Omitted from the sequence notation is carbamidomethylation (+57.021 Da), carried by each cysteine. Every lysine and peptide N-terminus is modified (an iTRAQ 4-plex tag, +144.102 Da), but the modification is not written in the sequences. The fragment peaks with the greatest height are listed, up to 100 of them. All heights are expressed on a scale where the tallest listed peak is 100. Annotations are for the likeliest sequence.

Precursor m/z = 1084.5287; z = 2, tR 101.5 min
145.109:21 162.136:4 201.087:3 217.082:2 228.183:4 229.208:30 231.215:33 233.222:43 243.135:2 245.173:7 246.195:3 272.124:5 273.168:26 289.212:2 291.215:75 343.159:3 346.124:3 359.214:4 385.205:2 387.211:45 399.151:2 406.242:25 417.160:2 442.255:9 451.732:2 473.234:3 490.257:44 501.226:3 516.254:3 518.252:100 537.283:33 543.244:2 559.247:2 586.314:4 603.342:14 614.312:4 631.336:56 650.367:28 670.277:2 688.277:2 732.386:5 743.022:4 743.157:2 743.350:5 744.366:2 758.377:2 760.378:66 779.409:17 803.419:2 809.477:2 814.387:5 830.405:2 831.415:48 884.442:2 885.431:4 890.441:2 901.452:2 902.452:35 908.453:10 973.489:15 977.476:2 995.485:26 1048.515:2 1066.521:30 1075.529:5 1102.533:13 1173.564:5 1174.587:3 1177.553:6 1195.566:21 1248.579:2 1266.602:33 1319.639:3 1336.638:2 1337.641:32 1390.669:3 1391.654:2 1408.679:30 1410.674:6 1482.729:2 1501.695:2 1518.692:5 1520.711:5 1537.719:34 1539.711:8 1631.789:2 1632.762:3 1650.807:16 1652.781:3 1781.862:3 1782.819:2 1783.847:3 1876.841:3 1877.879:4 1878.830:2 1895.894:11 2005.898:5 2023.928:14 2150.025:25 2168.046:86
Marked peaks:
y1+ +K: 291.22
y2+ +D: 406.24
y3+ +M: 537.28
y4+ +L: 650.37
y5+ +E: 779.41
y6+ +E: 908.45
y7+ +S: 995.49
y8+ +A: 1066.52
y9+ +E: 1195.57
y10+ +A: 1266.60
y11+ +A: 1337.64
y12+ +A: 1408.68
y13+ +E: 1537.72
y14+ +I: 1650.81
y16+ +NM: 1895.89
b1+ +Q: 273.17
b2+ +N: 387.21
b3+ +M: 518.25
b4+ +I: 631.34
b5+ +E: 760.38
b6+ +A: 831.42
b7+ +A: 902.45
b8+ +A: 973.49
b9+ +E: 1102.53
b10+ +A: 1173.56
b13+ +SEE: 1518.69
y6-H2O+: 890.44
y7-H2O+: 977.48
y8-H2O+: 1048.52
y9-H2O+: 1177.55
y11-H2O+: 1319.64
y12-H2O+: 1390.67
y12-NH3+: 1391.65
y16-H2O+: 1877.88
b3-NH3+: 501.23
b4-NH3+: 614.31
b5-NH3+: 743.35
b6-NH3+: 814.39
b7-H2O+: 884.44
b7-NH3+: 885.43
a1+: 245.17
a2+: 359.21
a3+: 490.26
a4+: 603.34
a5+: 732.39
a6+: 803.42
precursor-H2O++: 1075.53
precursor+: 2168.05
int EA: 201.09
int SE: 217.08
int IE: 243.14
int EAA: 272.12
int EAAA: 343.16
int SEE: 346.12
int IEAA: 385.21
int EASE: 417.16
intact tag: 145.11
Rank 1: QNMIEAAAEASEELMDK
Confidence: secure
Lower-ranked matches: nothing close
Modified residues: only the fixed ones
Chemical formula: C84[13C]6H150N22[15N]2O33S2
Explained intensity: 81%
Backbone bonds with an ion: 16 of 16
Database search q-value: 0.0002
From protein: Elongation factor G (fusA, Q5F5S3)
Protein positions: 220-236
Protein's organism: Neisseria gonorrhoeae
Observed mass: 2167.043 Da

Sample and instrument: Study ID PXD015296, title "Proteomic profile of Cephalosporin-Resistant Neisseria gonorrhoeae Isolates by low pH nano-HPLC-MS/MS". Organism(s): Neisseria gonorrhoeae. The study compares the whole-cell proteomes of three extended-spectrum cephalosporin-resistant Neisseria gonorrhoeae clinical isolates with the susceptible reference strain ATCC 49226 to explore resistance mechanisms. All four strains were labelled with iTRAQ 4plex, mixed, and fractionated by high-pH reversed-phase chromatography before low-pH nano-LC-MS/MS. Sample conditions: material: cells; medium: GC agar; time: 20 h growth; extract: whole-cell lysate, tryptic peptides; itraq channels: reference strain ATCC 49226 (114) and three cephalosporin-resistant clinical isolates (115, 116, 117). Digested with trypsin. Mass spectrometer: Q Exactive.